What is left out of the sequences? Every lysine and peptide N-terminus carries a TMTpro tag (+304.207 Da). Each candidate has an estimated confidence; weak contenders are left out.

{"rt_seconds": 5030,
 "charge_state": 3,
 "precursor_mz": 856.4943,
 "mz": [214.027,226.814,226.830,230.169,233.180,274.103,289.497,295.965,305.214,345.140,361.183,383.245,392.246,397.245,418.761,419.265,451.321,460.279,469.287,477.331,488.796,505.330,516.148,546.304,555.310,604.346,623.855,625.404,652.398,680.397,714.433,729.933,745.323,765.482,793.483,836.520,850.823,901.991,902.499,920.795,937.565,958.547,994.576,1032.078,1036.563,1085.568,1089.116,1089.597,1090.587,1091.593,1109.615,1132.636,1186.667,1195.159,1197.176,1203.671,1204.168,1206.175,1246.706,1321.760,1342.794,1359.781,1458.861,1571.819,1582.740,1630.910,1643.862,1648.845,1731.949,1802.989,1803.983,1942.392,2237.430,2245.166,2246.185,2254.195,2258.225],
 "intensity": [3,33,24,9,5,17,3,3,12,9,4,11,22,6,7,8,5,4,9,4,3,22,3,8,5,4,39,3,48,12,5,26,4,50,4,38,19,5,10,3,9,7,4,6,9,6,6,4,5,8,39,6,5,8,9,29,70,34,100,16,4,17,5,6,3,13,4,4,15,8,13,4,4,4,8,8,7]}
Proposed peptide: SLFLATGDVLPLNEKGER (prob. 99%)
Modifications: only the fixed ones
Elemental formula: C103[13C]14H193N25[15N]4O34
Calculated mass: 2566.4616 Da
Precursor error: -0.2 ppm
Matched intensity: 61%
Bonds covered: 13 of 17
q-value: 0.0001
Peak labels:
- 361.183: y3
- 793.483: y4
- 397.245: y4^2
- 1036.563: y6
- 1246.706: y8
- 623.855: y8^2
- 1359.781: y9
- 680.397: y9^2
- 1458.861: y10
- 729.933: y10^2
- 1630.910: y12
- 1731.949: y13
- 1802.989: y14
- 901.991: y14^2
- 958.547: y15^2
- 1032.078: y16^2
- 392.246: b1
- 505.330: b2
- 652.398: b3
- 765.482: b4
- 836.520: b5
- 937.565: b6
- 1109.615: b8
- 1321.760: b10
- 1197.176: b17^2
- 1132.636: y7-NH3
- 1091.593: b8-H2O
- 477.331: a2
- 850.823: precursor-NH3^3
- 274.103: TGD internal
- 345.140: ATGD internal
- 305.214: whole tag
- 1803.983: y14 13C

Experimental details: Digested with trypsin. Instrument: Orbitrap Fusion Lumos.